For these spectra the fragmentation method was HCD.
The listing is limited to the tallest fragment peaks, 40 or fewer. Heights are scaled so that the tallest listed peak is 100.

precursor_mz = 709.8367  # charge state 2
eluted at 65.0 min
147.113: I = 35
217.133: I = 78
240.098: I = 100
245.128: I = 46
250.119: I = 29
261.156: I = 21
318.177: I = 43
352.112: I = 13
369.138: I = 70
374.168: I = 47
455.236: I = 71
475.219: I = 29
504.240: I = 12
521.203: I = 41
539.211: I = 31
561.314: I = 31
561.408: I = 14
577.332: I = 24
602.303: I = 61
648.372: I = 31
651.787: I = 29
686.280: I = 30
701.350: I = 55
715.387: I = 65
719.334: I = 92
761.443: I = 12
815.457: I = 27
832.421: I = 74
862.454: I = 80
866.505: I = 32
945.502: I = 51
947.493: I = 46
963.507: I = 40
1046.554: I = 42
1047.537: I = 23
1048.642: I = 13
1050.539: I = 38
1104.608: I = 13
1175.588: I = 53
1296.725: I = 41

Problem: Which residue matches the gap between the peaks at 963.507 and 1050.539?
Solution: Gap 87.032: serine (S), residue mass 87.032.

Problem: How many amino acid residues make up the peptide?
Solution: The peptide has 12 residues.

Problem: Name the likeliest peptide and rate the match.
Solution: (pyro)-QQESTFLFHGNK [firm]

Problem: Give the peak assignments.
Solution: 147.113 y1 | 240.098 b2 | 261.156 y2 | 318.177 y3 | 352.112 b3-17 | 369.138 b3 | 455.236 y4 | 539.211 b5-18 | 602.303 y5 | 686.280 b6-18 | 715.387 y6 | 862.454 y7 | 945.502 y8-18 | 963.507 y8 | 1050.539 y9

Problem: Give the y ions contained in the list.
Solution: y1, y2, y3, y4, y5, y6, y7, y8 and y9.